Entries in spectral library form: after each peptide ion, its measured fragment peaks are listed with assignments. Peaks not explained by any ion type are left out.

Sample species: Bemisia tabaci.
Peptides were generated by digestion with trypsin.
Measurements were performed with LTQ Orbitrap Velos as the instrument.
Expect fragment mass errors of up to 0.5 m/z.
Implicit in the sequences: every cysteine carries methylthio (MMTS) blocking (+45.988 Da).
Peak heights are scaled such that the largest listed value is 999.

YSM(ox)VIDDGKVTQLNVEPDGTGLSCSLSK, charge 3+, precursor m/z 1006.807
497.28 44 b4
605.93 134 y12(2+)
610.20 59 b5
725.33 67 b6
790.69 55 b14(2+)
833.29 45 y16(2+)
840.46 453 b15(2+) or y8
896.09 214 b16-H2O(2+)
905.06 275 b16(2+)
998.36 82 y10
1090.12 101 y21(2+) or b20(2+)
1124.35 71 b10
1175.00 51 b22(2+)
1205.15 170 y23(2+)
1210.38 999 y12
1211.38 516 y12 isotope
1225.42 62 b11
1261.79 145 y24(2+)
1321.50 67 y13-H2O
1339.46 390 y13
1340.42 165 y13 isotope
1353.46 73 b12
1354.56 58 b12 isotope
1438.53 81 y14
1466.50 63 b13
1552.50 51 y15
1808.65 63 b16
Confidence in the match: 99%

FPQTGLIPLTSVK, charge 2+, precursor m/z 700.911
434.46 35 y4
456.31 42 b4-H2O
474.34 78 b4
531.25 43 b5
569.95 383 y11-H2O(2+)
616.39 42 a6
618.59 240 y12-H2O(2+)
626.39 93 b6-H2O or y6-H2O
627.52 774 y12(2+)
644.45 999 y6
645.42 132 y6 isotope
691.97 828 precursor-H2O(2+)
729.44 45 a7
739.45 147 b7-H2O or y7-H2O
757.49 515 y7
758.48 131 y7 isotope
870.53 164 y8
871.55 51 y8 isotope
927.55 531 y9
928.54 146 y9 isotope
1028.51 431 y10
1029.51 118 y10 isotope
1137.54 41 b11-H2O
1156.58 188 y11
1157.56 74 y11 isotope
Confidence in the match: 99%

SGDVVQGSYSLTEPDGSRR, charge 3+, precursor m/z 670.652
260.23 91 b3
331.43 64 y2
458.33 99 b5
475.35 34 y4
559.44 29 y10(2+)
568.43 45 b6-H2O
625.49 80 b7-H2O
641.00 45 y11(2+)
684.53 81 y12(2+)
712.97 629 y13(2+)
768.24 166 y14-H2O(2+) or b15(2+)
777.01 892 y14(2+)
826.57 999 y15(2+)
876.06 189 y16(2+)
933.59 73 y17(2+)
Confidence in the match: 99%

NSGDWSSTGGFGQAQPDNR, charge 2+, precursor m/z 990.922
501.21 999 y4
502.18 192 y4 isotope
629.25 298 y5
647.26 55 b6
700.35 252 y6
701.34 56 y6 isotope
804.37 83 y15(2+)
885.32 362 y8
886.44 109 y8 isotope
890.57 148 y17(2+)
981.72 52 precursor-H2O(2+)
1032.33 69 y9
1079.29 68 b11-NH3
1089.32 138 y10
1090.44 56 y10 isotope
1096.32 103 b11
1097.33 46 b11 isotope
1146.32 241 y11
1147.39 148 y11 isotope
1247.53 117 y12
1248.53 102 y12 isotope
1263.36 59 b13-H2O
1281.35 61 b13
1317.47 56 y13-NH3
1334.47 197 y13
1352.39 123 b14
1421.45 150 y14
1422.52 111 y14 isotope
1462.39 150 b15-H2O
1463.37 273 b15-NH3
1464.46 178 b15-NH3 isotope
1480.40 638 b15
1481.37 355 b15 isotope
1692.38 59 b17
Confidence in the match: 99%

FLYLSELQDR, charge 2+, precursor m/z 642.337
261.21 155 b2
424.41 383 b3
509.34 150 a4
512.30 290 y8(2+)
531.28 235 y4
537.29 170 b4
606.35 98 b5-H2O
624.44 288 b5
633.12 375 precursor-H2O(2+)
660.35 240 y5
747.36 999 y6
748.42 125 y6 isotope
753.47 175 b6
860.40 452 y7
866.39 130 b7
994.39 83 b8
1023.36 726 y8
1024.39 139 y8 isotope
Confidence in the match: 99%